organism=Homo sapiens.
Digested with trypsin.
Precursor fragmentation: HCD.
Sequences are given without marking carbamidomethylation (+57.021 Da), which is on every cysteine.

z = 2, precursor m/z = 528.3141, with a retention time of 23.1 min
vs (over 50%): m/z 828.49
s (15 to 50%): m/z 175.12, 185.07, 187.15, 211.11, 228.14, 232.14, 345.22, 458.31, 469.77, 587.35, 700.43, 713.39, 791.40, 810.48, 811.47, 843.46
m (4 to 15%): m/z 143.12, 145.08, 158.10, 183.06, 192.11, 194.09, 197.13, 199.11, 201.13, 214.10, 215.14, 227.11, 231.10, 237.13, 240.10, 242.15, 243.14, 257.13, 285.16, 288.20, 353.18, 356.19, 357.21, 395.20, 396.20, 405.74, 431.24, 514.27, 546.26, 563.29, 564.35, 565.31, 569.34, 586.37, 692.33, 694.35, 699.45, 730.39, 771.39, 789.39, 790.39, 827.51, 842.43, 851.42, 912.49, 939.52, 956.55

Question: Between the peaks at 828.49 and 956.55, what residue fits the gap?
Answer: Gap 128.06: glutamine (Q), residue mass 128.06.

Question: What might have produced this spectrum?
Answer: VQQIQ[Deamidated]LLGR
Confidence: 99%

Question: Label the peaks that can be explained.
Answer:
ion	m/z
y3	345.22
b3	356.19
y4	458.31
y5	587.35
y6	700.43
y7-17	811.47
y7	828.49
y8-17	939.52
y8	956.55